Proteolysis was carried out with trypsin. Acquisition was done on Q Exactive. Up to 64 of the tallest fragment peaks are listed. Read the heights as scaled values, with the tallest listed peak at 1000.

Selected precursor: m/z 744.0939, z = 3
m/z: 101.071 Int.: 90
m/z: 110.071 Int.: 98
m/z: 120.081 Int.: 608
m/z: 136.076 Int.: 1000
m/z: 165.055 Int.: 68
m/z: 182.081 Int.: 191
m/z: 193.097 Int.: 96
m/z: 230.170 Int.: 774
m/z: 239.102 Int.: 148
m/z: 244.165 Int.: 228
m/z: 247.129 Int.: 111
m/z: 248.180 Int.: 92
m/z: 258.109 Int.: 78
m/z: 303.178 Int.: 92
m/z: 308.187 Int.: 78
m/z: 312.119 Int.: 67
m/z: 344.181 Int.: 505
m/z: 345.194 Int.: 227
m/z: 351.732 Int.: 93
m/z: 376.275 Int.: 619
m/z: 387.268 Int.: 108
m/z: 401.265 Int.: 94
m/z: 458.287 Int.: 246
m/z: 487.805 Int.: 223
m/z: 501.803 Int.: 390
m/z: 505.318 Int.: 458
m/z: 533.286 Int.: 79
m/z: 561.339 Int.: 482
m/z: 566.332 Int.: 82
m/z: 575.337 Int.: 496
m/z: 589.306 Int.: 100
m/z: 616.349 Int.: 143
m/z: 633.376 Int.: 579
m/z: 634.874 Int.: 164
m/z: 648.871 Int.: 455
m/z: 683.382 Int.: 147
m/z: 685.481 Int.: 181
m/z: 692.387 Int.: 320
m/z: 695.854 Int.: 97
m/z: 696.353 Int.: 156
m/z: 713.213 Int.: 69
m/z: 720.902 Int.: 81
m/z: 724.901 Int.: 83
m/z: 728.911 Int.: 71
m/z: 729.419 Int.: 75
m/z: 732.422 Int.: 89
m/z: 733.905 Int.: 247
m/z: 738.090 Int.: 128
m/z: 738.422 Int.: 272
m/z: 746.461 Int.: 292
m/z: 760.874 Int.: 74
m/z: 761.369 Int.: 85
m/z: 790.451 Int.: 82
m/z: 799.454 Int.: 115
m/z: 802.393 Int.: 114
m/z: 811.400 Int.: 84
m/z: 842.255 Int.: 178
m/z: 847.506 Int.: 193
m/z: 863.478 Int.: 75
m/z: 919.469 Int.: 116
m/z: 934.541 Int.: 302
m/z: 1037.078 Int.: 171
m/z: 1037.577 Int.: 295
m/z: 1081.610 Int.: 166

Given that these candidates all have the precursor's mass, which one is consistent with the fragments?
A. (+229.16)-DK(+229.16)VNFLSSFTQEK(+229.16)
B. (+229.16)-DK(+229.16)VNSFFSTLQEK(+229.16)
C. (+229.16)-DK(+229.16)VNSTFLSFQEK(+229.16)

Answer: B

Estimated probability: 99%
Fragment assignments: {"230.170": "cleaved tag", "376.275": "y1", "120.081": "immonium F", "633.376": "y3", "575.337": "b6++", "505.318": "y2", "648.871": "b7++", "501.803": "b5++", "692.387": "b8++", "934.541": "y6", "746.461": "y4", "738.422": "prec-NH3+++", "733.905": "b9-H2O++", "458.287": "b4++", "345.194": "b1", "847.506": "y5", "1081.610": "y7", "683.382": "b8-H2O++", "616.349": "y3-NH3", "738.090": "prec-H2O+++", "799.454": "b10++", "401.265": "b3++", "351.732": "b2++", "101.071": "immonium Q", "566.332": "b6-H2O++", "790.451": "b10-H2O++", "308.187": "y3-H2O++", "258.109": "int QE", "863.478": "b11++"}